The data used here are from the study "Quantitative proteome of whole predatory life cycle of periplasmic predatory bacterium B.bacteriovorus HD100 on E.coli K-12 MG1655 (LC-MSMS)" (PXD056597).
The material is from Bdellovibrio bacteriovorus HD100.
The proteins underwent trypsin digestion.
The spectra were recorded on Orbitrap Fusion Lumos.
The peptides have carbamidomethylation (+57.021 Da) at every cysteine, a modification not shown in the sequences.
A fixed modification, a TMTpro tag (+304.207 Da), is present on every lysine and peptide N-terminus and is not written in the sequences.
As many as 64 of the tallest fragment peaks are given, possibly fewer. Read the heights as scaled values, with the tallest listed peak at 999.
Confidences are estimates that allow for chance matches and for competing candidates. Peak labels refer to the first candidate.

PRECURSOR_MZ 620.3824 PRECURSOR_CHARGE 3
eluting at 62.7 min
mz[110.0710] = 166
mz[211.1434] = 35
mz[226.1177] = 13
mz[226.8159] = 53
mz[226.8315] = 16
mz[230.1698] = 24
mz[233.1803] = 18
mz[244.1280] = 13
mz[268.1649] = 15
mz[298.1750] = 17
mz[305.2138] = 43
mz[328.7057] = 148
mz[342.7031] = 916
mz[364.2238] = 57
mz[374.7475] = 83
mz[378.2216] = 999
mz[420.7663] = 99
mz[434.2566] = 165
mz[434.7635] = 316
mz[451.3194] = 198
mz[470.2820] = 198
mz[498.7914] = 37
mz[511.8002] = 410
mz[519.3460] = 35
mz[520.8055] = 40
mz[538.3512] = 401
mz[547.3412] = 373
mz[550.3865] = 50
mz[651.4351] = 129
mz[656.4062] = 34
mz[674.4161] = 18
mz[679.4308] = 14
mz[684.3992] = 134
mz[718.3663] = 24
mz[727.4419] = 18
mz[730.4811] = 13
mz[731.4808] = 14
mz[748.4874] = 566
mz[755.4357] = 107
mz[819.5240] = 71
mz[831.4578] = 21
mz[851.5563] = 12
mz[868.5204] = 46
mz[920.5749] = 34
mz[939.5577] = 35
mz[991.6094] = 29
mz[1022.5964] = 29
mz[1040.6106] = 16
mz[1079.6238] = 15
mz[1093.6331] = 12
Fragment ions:
* 110.07 = imm(H)
* 211.14 = int(PL)
* 226.12 = int(ATA-H2O)
* 244.13 = int(ATA)
* 298.18 = int(PLS)
* 305.21 = whole tag
* 342.70 = b3(2+)
* 374.75 = y4(2+)
* 378.22 = b4(2+)
* 434.26 = b1
* 434.76 = b5(2+)
* 451.32 = y1
* 470.28 = b6(2+)
* 511.80 = b7-H2O(2+)
* 519.35 = a2
* 520.81 = b7(2+)
* 538.35 = y2
* 547.34 = b2
* 651.44 = y3
* 656.41 = a3
* 684.40 = b3
* 727.44 = a4
* 730.48 = y4-H2O
* 748.49 = y4
* 755.44 = b4
* 819.52 = y5
* 868.52 = b5
* 920.57 = y6
* 939.56 = b6
* 991.61 = y7
* 1022.60 = b7-H2O
* 1040.61 = b7
* 1093.63 = b8-H2O
Peptide matches:
1. EIHALATAPLSK: 99%
Mods: only the fixed ones; Formula: C72[13C]14H145N17[15N]4O23; Theoretical neutral mass: 1858.1173 Da; Mass error: +4.3 ppm; Order taken from the database: none